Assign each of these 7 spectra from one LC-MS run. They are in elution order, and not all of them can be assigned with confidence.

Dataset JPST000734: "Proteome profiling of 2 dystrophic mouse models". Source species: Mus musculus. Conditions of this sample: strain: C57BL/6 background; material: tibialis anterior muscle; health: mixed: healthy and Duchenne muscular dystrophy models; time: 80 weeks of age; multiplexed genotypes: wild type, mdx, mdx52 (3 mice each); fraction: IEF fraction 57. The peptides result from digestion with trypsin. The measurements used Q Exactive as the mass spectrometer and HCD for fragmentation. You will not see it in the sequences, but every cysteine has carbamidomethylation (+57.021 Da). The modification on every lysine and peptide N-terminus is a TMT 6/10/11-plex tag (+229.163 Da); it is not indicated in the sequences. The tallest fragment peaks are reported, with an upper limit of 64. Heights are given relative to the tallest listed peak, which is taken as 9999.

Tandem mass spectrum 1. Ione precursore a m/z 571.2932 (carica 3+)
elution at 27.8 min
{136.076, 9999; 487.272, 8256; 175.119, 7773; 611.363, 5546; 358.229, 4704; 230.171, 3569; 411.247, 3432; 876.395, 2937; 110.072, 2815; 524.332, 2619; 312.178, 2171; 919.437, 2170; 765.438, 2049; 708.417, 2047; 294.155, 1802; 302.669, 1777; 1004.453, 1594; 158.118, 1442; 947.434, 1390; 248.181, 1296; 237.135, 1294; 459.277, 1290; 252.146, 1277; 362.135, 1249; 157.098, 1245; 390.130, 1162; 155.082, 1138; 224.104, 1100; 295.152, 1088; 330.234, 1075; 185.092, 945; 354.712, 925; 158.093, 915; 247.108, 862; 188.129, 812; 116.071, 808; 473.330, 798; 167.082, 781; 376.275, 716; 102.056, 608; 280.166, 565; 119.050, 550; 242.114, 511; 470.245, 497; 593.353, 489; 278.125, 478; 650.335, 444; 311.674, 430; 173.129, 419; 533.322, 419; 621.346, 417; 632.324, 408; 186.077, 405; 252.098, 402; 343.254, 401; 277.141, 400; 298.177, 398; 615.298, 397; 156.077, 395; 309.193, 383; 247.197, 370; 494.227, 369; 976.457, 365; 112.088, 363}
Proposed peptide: QEYD[Dehydrated]EAGPSIVHR
Match probability: 75%
Also possible: QEYDE[Dehydrated]AGPSIVHR (confidence 10%)
Ions assigned for the leading candidate: 102.056 = E immonium, 110.072 = H immonium, 112.088 = R-NH3 immonium, 136.076 = Y immonium, 155.082 = int(GP), 157.098 = int(PS-CO), 158.093 = y1-NH3, 167.082 = int(PS-H2O), 175.119 = y1, 185.092 = int(PS), 224.104 = int(GPS-H2O), 230.171 = tag ion, 237.135 = int(VH), 242.114 = int(GPS), 280.166 = int(PSI-H2O), 295.152 = y2-NH3, 298.177 = int(PSI), 312.178 = y2, 330.234 = a1, 354.712 = y6²⁺, 358.229 = b1, 390.130 = int(EYD[Dehydrated]), 411.247 = y3, 459.277 = a2, 470.245 = b2-NH3, 487.272 = b2, 524.332 = y4, 593.353 = y5-H2O, 611.363 = y5, 632.324 = b3-H2O, 650.335 = b3, 708.417 = y6, 765.438 = y7, 876.395 = b5, 919.437 = a6, 947.434 = b6, 976.457 = a7, 1004.453 = b7

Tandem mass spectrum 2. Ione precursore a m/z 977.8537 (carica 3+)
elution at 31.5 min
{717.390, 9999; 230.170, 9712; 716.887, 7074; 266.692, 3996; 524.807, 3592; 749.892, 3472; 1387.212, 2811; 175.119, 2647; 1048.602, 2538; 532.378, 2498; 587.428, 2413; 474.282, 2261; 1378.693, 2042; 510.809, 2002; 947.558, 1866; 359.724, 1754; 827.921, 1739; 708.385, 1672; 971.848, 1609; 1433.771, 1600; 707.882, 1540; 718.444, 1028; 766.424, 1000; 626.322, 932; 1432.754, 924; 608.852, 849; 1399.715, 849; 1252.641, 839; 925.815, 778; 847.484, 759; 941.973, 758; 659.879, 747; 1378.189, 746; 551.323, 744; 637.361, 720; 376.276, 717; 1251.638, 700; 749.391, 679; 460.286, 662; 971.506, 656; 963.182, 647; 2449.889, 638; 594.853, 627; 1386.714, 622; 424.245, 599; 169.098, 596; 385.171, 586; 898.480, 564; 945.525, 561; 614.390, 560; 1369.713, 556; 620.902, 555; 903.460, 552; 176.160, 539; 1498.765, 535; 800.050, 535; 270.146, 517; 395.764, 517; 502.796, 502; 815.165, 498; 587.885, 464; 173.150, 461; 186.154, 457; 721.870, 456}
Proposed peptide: KGSSETPATDVFSSTEEGEKR as its M+2 isotope
Match probability: 99%
Ions assigned: 169.098 = int(PA), 175.119 = y1, 230.170 = tag ion, 266.692 = y2²⁺, 270.146 = int(TPA), 359.724 = y4²⁺, 385.171 = int(PATD), 424.245 = y5²⁺, 474.282 = b5²⁺, 524.807 = b6²⁺, 532.378 = y2, 587.428 = b1, 608.852 = b8²⁺, 626.322 = y9²⁺, 707.882 = b10-H2O²⁺, 708.385 = b10-H2O²⁺+i, 716.887 = b10²⁺, 717.390 = b10²⁺+i, 718.444 = y4, 749.391 = y11²⁺, 749.892 = y11²⁺+i, 766.424 = b11²⁺, 847.484 = y5, 947.558 = b5, 971.506 = prec-NH3³⁺, 971.848 = prec-NH3³⁺+i, 1048.602 = b6, 1251.638 = y9, 1252.641 = y9+i, 1369.713 = b20-NH3²⁺, 1432.754 = b10

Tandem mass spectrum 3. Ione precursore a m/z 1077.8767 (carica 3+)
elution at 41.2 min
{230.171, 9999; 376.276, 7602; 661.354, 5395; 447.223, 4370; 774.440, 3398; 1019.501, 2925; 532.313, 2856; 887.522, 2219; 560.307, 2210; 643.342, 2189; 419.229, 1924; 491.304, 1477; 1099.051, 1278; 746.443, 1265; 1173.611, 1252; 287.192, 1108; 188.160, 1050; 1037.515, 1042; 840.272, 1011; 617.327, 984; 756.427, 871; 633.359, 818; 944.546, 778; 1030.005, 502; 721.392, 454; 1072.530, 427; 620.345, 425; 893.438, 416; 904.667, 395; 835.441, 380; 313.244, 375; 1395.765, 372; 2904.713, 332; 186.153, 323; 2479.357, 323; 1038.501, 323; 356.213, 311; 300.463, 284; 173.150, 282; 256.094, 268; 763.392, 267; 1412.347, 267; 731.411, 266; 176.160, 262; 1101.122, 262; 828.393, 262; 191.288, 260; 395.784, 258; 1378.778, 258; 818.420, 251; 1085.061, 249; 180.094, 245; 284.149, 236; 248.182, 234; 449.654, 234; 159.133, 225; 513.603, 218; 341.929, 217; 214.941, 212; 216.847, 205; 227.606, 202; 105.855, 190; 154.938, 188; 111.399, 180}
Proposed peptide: GCITIIGGGDTATCCAKW[Oxidation]NTEDK
Match probability: 75%
Ions assigned: 230.171 = tag ion, 287.192 = b1, 376.276 = y1, 419.229 = a2, 447.223 = b2, 491.304 = y2, 532.313 = a3, 560.307 = b3, 620.345 = y3, 633.359 = a4, 643.342 = b4-H2O, 661.354 = b4, 721.392 = y4, 746.443 = a5, 756.427 = b5-H2O, 774.440 = b5, 835.441 = y5, 887.522 = b6, 893.438 = y10²⁺, 944.546 = b7, 1019.501 = y6-H2O, 1030.005 = y13²⁺, 1037.515 = y6, 1173.611 = b10

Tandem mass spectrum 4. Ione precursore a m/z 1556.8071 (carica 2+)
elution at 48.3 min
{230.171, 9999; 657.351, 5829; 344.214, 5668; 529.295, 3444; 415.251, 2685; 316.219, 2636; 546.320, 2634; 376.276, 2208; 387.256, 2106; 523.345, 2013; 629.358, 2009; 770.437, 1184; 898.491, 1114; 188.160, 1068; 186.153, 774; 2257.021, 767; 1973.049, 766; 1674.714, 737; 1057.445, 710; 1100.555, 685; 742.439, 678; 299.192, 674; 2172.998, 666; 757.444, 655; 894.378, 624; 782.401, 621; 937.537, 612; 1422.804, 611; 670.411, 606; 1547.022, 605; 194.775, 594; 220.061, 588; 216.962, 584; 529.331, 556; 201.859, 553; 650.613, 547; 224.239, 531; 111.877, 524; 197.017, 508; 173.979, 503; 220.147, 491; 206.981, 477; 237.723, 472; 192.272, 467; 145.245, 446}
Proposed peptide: NANQIQSDNVYKDEYNSFFK as its M+1 isotope
Match probability: 98%
Ions assigned: 230.171 = tag ion, 316.219 = a1, 344.214 = b1, 376.276 = y1, 387.256 = a2, 415.251 = b2, 523.345 = y2, 529.295 = b3, 629.358 = a4, 657.351 = b4, 670.411 = y3, 742.439 = a5, 757.444 = y4, 770.437 = b5, 898.491 = b6, 1100.555 = b8

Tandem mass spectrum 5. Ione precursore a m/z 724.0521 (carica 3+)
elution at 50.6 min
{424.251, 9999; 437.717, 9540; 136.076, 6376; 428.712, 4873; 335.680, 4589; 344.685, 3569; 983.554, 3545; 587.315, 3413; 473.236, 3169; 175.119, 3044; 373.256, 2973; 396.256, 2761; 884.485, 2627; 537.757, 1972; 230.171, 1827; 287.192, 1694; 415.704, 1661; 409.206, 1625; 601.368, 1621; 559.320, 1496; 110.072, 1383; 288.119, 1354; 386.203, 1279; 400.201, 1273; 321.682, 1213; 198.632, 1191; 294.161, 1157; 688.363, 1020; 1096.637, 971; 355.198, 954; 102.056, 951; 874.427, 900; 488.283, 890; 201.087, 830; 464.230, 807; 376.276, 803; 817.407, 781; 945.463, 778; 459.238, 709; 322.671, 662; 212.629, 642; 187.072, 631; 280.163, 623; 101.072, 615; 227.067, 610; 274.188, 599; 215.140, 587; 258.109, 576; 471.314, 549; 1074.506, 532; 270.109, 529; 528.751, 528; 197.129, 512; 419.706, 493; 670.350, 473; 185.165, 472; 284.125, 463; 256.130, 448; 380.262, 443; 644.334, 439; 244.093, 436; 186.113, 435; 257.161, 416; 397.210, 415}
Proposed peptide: GHYTEGAELVD[Dehydrated]SVLDVVR
Match probability: 65%
Also possible: GHYTEGAELVDS[Dehydrated]VLDVVR (confidence 20%)
Ions assigned for the leading candidate: 102.056 = E immonium, 110.072 = H immonium, 136.076 = Y immonium, 175.119 = y1, 187.072 = int(EG), 201.087 = int(AE), 212.629 = b2²⁺, 230.171 = tag ion, 257.161 = y2-NH3, 258.109 = int(EGA), 270.109 = int(TEG-H2O), 274.188 = y2, 284.125 = int(VD[Dehydrated]S), 287.192 = b1, 288.119 = int(TEG), 294.161 = b3²⁺, 335.680 = b4-H2O²⁺, 344.685 = b4²⁺, 373.256 = y3, 396.256 = a2, 397.210 = int(LVD[Dehydrated]S), 400.201 = b5-H2O²⁺, 409.206 = b5²⁺, 424.251 = b2, 428.712 = b6-H2O²⁺, 437.717 = b6²⁺, 464.230 = b7-H2O²⁺, 473.236 = b7²⁺, 488.283 = y4, 528.751 = b8-H2O²⁺, 537.757 = b8²⁺, 559.320 = a3, 587.315 = b3, 601.368 = y5, 670.350 = b4-H2O, 688.363 = b4, 817.407 = b5, 874.427 = b6, 884.485 = y8, 945.463 = b7, 983.554 = y9, 1074.506 = b8, 1096.637 = y10

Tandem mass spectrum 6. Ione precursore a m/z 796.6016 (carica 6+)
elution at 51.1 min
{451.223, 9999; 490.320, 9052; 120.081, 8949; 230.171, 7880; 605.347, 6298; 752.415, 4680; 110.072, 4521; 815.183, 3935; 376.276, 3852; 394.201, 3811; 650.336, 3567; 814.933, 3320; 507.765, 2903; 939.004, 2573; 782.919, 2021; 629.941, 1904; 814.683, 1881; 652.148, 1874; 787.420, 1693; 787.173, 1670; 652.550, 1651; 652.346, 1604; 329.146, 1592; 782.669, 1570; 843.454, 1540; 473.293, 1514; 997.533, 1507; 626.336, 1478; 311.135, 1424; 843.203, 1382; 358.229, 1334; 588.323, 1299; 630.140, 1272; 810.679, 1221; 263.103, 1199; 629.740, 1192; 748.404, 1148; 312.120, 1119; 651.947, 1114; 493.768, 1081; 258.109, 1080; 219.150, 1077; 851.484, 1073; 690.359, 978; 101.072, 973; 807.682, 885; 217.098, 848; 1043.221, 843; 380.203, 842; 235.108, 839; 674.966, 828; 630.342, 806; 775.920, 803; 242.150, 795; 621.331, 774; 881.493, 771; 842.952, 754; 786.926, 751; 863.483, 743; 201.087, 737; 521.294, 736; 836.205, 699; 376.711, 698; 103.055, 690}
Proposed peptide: QYEHNIINYKN[Deamidated]NIDKLEGDHQLIQEALVFDNK as its M+1 isotope
Match probability: 75%
Also possible: QYEHNIIN[Deamidated]YKNNIDKLEGDHQLIQEALVFDNK as its M+1 isotope (confidence 5%)
Ions assigned for the leading candidate: 101.072 = Q immonium, 110.072 = H immonium, 120.081 = F immonium, 201.087 = int(EA), 230.171 = tag ion, 235.108 = int(FD-CO), 242.150 = int(QL), 258.109 = int(QE), 263.103 = int(FD), 311.135 = int(QEA-H2O), 329.146 = int(QEA), 358.229 = b1, 376.276 = y1, 376.711 = y4²⁺, 394.201 = b4²⁺, 451.223 = b5²⁺, 473.293 = y2-NH3, 490.320 = y2, 507.765 = b6²⁺, 521.294 = b2, 588.323 = y3-NH3, 605.347 = y3, 621.331 = b8²⁺, 626.336 = b11³⁺, 650.336 = b3, 752.415 = y4, 851.484 = y5, 881.493 = b10²⁺, 939.004 = b11²⁺, 997.533 = b19³⁺, 1043.221 = b20³⁺

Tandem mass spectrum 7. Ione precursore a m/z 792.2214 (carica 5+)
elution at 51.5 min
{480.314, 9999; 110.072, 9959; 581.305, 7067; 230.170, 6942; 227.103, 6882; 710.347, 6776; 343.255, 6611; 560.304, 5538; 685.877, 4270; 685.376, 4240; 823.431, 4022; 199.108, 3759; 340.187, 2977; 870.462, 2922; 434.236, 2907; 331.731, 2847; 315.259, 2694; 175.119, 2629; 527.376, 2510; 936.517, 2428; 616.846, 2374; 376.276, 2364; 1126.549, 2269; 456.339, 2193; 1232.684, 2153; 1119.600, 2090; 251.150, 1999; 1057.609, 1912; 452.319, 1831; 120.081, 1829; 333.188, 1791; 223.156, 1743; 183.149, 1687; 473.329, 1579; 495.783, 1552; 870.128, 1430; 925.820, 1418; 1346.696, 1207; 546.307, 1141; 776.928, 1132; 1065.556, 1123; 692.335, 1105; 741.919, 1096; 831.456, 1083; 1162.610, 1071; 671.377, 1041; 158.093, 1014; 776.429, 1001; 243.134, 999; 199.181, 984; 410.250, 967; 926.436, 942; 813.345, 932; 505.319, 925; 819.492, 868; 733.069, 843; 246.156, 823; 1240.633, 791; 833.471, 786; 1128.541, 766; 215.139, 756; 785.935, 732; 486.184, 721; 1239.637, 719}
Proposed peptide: IHPLENGEIHISLINGRPSADDPSPELLEFTSAR as its M+3 isotope
Match probability: 95%
Ions assigned: 110.072 = H immonium, 120.081 = F immonium, 158.093 = y1-NH3, 175.119 = y1, 199.108 = int(PE-CO), 215.139 = int(LE-CO), 223.156 = int(IH-CO), 227.103 = int(PE), 230.170 = tag ion, 243.134 = int(LE), 246.156 = y2, 251.150 = int(IH), 315.259 = a1, 333.188 = y3, 340.187 = int(PLE), 343.255 = b1, 410.250 = b5²⁺, 434.236 = y4, 452.319 = a2, 480.314 = b2, 486.184 = int(PSADD), 495.783 = b7²⁺, 560.304 = b8²⁺, 581.305 = y5, 616.846 = b9²⁺, 685.376 = b10²⁺, 685.877 = b10²⁺+i, 692.335 = y6-H2O, 710.347 = y6, 741.919 = b11²⁺, 776.429 = b12-H2O²⁺, 776.928 = b12-H2O²⁺+i, 819.492 = b5, 823.431 = y7, 870.128 = b22³⁺, 870.462 = b22³⁺+i, 936.517 = y8, 1065.556 = y9, 1119.600 = b8, 1162.610 = y10, 1232.684 = b9, 1346.696 = y12